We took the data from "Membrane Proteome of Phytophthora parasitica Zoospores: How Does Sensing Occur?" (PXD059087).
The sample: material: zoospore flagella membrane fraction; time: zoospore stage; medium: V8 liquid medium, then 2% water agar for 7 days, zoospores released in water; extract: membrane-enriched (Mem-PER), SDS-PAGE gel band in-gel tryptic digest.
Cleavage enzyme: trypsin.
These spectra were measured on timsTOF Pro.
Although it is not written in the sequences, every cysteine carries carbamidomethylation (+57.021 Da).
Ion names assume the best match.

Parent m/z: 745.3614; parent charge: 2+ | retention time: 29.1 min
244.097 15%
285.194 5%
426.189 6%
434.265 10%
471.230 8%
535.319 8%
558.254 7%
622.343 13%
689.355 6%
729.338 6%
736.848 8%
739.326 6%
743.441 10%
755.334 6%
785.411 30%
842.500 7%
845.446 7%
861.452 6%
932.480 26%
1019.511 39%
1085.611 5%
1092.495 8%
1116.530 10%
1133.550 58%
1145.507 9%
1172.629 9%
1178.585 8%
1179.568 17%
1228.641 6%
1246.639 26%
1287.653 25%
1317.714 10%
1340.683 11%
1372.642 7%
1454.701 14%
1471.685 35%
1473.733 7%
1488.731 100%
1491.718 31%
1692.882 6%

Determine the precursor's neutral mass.
Mass (neutral) 1488.708 Da, computed as (m/z − 1.00728) × 2.

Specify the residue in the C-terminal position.
K = lysine.

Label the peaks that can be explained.
244.10  b2
434.27  y4
471.23  b4
535.32  y5
558.25  b5
622.34  y6
736.85  precursor-NH3(2+)
785.41  y7
932.48  y8
1019.51  y9
1116.53  y10-NH3
1133.55  y10
1228.64  y11-H2O
1246.64  y11

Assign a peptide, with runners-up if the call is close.
DQINSFYSTISSK
ID confidence: confident